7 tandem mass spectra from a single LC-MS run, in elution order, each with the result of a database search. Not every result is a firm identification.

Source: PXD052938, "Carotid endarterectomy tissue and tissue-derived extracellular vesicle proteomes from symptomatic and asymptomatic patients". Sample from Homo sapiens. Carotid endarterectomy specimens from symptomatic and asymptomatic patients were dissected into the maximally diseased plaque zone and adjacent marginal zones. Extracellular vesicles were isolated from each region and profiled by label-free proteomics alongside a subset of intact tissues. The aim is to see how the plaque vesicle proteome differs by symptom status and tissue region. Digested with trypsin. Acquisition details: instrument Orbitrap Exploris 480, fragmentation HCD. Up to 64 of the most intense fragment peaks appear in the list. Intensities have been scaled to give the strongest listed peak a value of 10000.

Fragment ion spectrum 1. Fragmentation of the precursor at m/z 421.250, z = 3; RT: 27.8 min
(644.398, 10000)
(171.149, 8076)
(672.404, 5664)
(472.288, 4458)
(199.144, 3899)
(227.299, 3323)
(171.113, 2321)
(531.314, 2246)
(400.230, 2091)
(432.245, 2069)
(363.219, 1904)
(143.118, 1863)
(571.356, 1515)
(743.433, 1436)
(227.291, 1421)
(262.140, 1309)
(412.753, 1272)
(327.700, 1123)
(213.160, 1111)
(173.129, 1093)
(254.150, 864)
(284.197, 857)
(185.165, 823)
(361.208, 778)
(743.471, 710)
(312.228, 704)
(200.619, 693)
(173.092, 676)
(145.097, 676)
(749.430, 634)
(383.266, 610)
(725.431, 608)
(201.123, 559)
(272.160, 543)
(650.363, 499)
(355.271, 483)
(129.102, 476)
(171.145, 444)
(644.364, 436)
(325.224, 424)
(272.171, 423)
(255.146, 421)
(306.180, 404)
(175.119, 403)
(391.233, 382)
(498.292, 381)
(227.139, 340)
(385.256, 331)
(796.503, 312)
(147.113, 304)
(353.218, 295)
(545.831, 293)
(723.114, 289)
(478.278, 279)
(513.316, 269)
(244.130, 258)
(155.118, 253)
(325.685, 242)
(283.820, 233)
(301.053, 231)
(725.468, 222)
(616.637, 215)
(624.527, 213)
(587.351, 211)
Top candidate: TAVGHALVLPAGR
Match confidence: likely, 80%
Other possibilities: n/a
Matched peaks: y1 175.119; y4 400.230; y4(2+) 200.619; y5 513.316; y7 725.468; y8 796.503; b2 173.092; b3 272.160; b7 650.363; b7(2+) 325.685; b8 749.430; b3-18 254.150; a2 145.097

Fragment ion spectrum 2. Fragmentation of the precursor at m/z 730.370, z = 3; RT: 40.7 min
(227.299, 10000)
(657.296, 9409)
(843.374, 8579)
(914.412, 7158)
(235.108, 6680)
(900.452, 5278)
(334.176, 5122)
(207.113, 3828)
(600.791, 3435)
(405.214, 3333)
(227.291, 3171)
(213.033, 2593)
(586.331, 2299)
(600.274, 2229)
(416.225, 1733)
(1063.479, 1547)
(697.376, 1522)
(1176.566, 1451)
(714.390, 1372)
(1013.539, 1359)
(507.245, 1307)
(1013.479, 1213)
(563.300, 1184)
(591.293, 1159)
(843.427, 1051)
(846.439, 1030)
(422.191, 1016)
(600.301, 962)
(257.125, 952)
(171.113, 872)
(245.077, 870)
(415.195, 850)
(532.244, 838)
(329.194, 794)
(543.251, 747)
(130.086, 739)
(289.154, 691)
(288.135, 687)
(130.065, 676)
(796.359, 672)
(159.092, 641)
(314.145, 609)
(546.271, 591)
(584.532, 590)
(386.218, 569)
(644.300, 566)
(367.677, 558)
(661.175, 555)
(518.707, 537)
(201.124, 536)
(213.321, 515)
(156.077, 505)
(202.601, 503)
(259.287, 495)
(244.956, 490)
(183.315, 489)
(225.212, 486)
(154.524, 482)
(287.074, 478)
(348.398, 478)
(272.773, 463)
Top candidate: GAQGP[Oxidation]AGP[Oxidation]AGPP[Oxidation]GLIGEQGISGPR
Match confidence: likely, 70%
Other possibilities: n/a
Matched peaks: y3 329.194; y4 416.225; y6 586.331; y7 714.390; y8 843.427; y9 900.452; y10 1013.539; y14(2+) 697.376; y18(2+) 846.439; b3 257.125; b4 314.145; b10 796.359; b13 1063.479; b14 1176.566

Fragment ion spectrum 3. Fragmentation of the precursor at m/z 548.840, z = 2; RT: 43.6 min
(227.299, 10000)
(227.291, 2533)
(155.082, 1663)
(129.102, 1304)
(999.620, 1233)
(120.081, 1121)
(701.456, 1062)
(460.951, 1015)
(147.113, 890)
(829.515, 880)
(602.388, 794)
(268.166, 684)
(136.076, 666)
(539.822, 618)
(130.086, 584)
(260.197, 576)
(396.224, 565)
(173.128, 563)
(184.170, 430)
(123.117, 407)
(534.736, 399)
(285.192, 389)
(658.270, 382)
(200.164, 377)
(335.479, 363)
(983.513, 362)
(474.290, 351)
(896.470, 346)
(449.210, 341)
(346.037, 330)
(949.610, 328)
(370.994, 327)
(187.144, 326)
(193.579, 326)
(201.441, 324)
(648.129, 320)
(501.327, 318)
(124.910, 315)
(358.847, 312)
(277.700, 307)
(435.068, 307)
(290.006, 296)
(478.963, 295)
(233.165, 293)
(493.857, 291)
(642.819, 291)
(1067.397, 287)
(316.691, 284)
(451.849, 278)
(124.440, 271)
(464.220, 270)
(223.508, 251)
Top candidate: PGIQVVSVGIK
Match confidence: near certain, 99%
Other possibilities: n/a
Modifications: none
Backbone bonds with an ion: 7 of 10
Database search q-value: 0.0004
Residues whose order the peaks leave open: V6-G9
Matched peaks: y1 147.113; y2 260.197; y6 602.388; y7 701.456; y8 829.515; y10 999.620; b2 155.082; b3 268.166; b4 396.224; y1-18 129.102; y1-17 130.086

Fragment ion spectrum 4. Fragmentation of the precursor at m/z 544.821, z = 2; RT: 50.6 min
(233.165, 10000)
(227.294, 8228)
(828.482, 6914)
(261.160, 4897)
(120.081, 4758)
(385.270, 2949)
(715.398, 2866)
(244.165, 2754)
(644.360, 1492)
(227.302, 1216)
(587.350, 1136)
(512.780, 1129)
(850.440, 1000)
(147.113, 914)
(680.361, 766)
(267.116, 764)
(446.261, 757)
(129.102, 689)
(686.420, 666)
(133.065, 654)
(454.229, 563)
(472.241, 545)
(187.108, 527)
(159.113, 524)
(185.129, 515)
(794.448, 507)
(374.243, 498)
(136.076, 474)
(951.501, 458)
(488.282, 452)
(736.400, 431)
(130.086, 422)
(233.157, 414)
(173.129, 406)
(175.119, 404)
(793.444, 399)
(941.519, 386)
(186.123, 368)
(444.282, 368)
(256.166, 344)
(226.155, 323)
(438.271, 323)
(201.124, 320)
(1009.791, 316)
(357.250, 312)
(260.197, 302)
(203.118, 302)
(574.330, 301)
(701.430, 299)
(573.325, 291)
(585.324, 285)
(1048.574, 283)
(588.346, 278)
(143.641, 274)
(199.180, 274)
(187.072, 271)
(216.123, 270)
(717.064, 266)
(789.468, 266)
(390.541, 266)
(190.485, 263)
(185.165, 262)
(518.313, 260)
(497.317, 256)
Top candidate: FILAAESLPK
Match confidence: near certain, 99%
Other possibilities: n/a
Modifications: none
Backbone bonds with an ion: 8 of 9
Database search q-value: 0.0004
Residues whose order the peaks leave open: F1-I2
Matched peaks: y1 147.113; y2 244.165; y3 357.250; y4 444.282; y5 573.325; y6 644.360; y7 715.398; y8 828.482; b2 261.160; b3 374.243; y1-18 129.102; y1-17 130.086; y2-18 226.155; a2 233.165; internal SL-28 173.129; internal LA 185.129; internal SL 201.124; internal LAA 256.166; immonium F 120.081

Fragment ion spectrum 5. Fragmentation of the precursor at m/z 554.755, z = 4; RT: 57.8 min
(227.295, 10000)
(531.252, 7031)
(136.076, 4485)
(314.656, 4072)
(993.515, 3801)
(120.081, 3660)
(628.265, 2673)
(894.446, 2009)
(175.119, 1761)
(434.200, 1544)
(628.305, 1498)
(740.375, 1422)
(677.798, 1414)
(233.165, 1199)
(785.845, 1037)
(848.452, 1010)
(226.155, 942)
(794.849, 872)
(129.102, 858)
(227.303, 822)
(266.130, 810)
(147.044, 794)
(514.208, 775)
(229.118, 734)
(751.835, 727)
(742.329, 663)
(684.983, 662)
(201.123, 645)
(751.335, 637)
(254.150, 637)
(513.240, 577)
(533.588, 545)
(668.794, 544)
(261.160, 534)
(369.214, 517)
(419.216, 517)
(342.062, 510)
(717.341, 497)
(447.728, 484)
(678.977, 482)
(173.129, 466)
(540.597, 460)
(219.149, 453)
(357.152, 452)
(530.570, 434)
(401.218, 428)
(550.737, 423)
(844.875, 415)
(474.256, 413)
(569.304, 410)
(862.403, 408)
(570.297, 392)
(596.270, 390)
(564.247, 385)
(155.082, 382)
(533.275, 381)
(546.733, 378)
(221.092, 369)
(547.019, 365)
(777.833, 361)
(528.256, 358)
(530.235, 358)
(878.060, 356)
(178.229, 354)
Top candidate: YGGLHFSDQVEVFSPPGSDR + a sodium ion in place of a proton (+21.982 Da) (site open)
Match confidence: very likely, 90%
Other possibilities: n/a
Matched peaks: y1 175.119; y4 434.200; y5 531.252; y5(2+) 266.130; y6 628.305; y6(2+) 314.656; y8 862.403; y15(2+) 844.875; y19(3+) 684.983; b2 221.092; b5 528.256; b11(2+) 628.265; b12(2+) 677.798; b13(2+) 751.335; b14(2+) 794.849; y5-18 513.240; b12-18(2+) 668.794; b13-18(2+) 742.329; b14-18(2+) 785.845; internal PG 155.082; internal VE-28 201.123; internal VE 229.118; immonium F 120.081; immonium Y 136.076; b13(2+)+i 751.835

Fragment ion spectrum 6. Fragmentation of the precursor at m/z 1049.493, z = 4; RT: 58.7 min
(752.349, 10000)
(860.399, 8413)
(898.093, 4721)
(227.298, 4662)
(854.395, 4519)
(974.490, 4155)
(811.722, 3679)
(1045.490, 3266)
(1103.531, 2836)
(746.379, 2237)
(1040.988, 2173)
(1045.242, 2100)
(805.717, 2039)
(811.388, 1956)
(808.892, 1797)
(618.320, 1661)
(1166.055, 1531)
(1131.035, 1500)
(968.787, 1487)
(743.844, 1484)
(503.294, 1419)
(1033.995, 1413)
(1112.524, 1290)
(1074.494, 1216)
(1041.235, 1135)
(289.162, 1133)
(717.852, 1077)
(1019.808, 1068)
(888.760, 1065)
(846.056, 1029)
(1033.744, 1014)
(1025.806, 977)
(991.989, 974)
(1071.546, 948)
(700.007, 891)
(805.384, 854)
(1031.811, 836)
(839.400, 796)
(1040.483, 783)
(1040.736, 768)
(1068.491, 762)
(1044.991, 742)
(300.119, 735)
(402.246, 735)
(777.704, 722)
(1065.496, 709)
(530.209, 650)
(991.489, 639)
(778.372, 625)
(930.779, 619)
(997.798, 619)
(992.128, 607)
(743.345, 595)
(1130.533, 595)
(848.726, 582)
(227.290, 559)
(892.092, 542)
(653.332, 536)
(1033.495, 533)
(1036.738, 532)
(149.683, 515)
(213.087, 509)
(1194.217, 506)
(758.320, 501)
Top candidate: EQGLRDIASTPHELYRN[Deamidated]DYATM[Oxidation]LPDSTEIDQDTINR
Match confidence: very likely, 95%
Other possibilities: n/a
Modifications: deamidation on N17 and oxidation on M22
Backbone bonds with an ion: 18 of 35
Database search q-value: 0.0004
Residues whose order the peaks leave open: E1-T10, P11-H12, L14-N17, D18-Y19, P24-D25, I29-D30, N35-R36
Matched peaks: y2 289.162; y3 402.246; y4 503.294; y5 618.320; y6 746.379; y8 974.490; y9 1103.531; y13(2+) 752.349; y14(2+) 808.892; b10 1071.546; b12(2+) 653.332; b13(2+) 717.852; b17(2+) 991.489; b19(2+) 1130.533; b20(2+) 1166.055; b20(3+) 777.704; b21(3+) 811.388; b22(3+) 860.399; b23(3+) 898.093; b25(3+) 968.787; b26(3+) 997.798; b28(3+) 1074.494; y13-18(2+) 743.345; b18-17(2+) 1040.483; p-64(4+) 1033.495; p-18(4+) 1044.991; p-17(4+) 1045.242; internal PD 213.087; internal PDS 300.119; internal PDSTE 530.209; b21(3+)+i 811.722; b17(2+)+i 991.989; p-64(4+)+i 1033.744; p-64(4+)+2i 1033.995; p-17(4+)+i 1045.490; b19(2+)+i 1131.035

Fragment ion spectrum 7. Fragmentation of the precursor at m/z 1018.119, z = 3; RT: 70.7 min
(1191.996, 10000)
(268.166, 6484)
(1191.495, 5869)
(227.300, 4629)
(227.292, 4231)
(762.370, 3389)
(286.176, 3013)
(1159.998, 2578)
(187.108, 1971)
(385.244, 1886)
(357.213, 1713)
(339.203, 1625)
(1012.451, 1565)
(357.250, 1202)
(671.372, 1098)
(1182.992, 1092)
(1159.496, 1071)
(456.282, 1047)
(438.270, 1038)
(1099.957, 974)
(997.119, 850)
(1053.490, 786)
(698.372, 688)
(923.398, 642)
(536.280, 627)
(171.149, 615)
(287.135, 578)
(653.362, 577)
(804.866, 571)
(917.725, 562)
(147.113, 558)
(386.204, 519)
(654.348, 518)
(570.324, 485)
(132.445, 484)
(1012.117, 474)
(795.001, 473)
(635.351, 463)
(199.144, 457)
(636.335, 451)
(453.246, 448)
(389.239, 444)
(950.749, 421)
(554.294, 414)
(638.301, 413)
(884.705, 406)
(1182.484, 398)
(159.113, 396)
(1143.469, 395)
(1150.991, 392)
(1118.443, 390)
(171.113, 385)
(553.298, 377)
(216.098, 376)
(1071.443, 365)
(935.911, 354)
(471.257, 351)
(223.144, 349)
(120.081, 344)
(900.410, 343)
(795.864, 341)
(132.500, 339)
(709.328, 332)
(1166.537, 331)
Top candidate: VSVVANTPSGPVEAFDFDEYQPEM[Oxidation]LEK plus a calcium ion in place of two protons (+37.947 Da), site not determined
Match confidence: toss-up, 40%
Other possibilities: n/a
Matched peaks: y1 147.113; y3 389.239; y4 536.280; y6 762.370; y8 1053.490; y20(2+) 1191.495; b2 187.108; b3 286.176; b4 385.244; b5 456.282; b6 570.324; b7 671.372; y6-64 698.372; y20-64(2+) 1159.496; y20-18(2+) 1182.484; b3-18 268.166; b5-18 438.270; b6-17 553.298; b7-18 653.362; b7-17 654.348; a2 159.113; a4 357.250; p-18(3+) 1012.117; p-17(3+) 1012.451; internal VA 171.113; internal VV-28 171.149; internal VV 199.144; internal NT 216.098; internal ANT 287.135; internal SVVA 357.213; internal VANT 386.204; immonium F 120.081; y20-64(2+)+i 1159.998; y20-18(2+)+i 1182.992; y20(2+)+i 1191.996